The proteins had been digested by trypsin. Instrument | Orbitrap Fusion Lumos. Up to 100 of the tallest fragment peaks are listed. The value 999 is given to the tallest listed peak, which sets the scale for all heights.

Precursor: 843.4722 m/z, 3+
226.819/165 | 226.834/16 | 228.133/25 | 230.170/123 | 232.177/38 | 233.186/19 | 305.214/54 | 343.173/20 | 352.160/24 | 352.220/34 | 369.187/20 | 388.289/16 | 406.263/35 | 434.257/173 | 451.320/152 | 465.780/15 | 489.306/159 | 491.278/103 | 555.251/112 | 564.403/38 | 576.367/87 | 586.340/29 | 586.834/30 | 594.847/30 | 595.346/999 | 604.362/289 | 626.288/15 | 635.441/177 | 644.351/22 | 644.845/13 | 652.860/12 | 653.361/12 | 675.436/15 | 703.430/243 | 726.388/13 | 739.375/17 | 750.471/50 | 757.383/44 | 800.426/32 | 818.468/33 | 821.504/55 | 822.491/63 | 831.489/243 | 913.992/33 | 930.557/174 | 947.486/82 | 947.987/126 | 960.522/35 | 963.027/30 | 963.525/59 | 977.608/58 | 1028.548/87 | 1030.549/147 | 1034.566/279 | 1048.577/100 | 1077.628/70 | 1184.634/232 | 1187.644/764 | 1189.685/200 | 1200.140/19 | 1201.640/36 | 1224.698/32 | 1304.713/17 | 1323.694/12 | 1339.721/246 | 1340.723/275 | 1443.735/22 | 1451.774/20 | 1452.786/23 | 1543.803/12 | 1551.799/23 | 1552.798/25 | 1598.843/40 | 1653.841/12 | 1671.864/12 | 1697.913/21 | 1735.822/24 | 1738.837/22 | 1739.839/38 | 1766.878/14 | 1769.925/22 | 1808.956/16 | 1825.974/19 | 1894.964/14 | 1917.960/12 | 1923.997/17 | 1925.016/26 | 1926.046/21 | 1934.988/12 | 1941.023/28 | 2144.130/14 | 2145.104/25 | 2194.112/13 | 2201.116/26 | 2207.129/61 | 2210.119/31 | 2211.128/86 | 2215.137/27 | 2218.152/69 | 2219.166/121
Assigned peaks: y1 = 451.320, y2 = 564.403, y3 = 635.441, y4 = 750.471, y5 = 821.504, y6 = 977.608, y6^2 = 489.306, y8 = 1189.685, y8^2 = 595.346, y9 = 1304.713, y9^2 = 652.860, y10 = 1451.774, y10^2 = 726.388, y11 = 1598.843, y12 = 1697.913, y13 = 1825.974, y14^2 = 963.027, b1 = 434.257, b2 = 491.278, b3 = 604.362, b4 = 703.430, b5 = 831.489, b6 = 930.557, b7 = 1077.628, b8 = 1224.698, b9 = 1339.721, b11 = 1551.799, b14^2 = 947.486, y8-H2O^2 = 586.340, y8-NH3^2 = 586.834, y9-NH3^2 = 644.351, y13-NH3 = 1808.956, b16-H2O^2 = 1030.549, a1 = 406.263, a3 = 576.367, a4 = 675.436, internal VQ = 228.133, internal DRA = 343.173, internal PDR = 369.187, internal PDRAD = 555.251, internal PDRADA = 626.288, tag ion = 305.214, y9^2 iso1 = 653.361, b14^2 iso1 = 947.987, y14^2 iso1 = 963.525, b9 iso1 = 1340.723, y10 iso1 = 1452.786, b11 iso1 = 1552.798
Sequence: [TMTpro]-EGIVQVFFDPDRADALK[TMTpro]
Confidence: secure, 99%
PTMs: a TMTpro tag on the N-terminus and a TMTpro tag on K17; Molecular formula: C103[13C]14H184N24[15N]4O33; Error: +0.6 ppm; Bonds covered: 15 of 16; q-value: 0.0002; Measured neutral mass: 2527.395 Da; Residues whose order the peaks leave open: P10-D11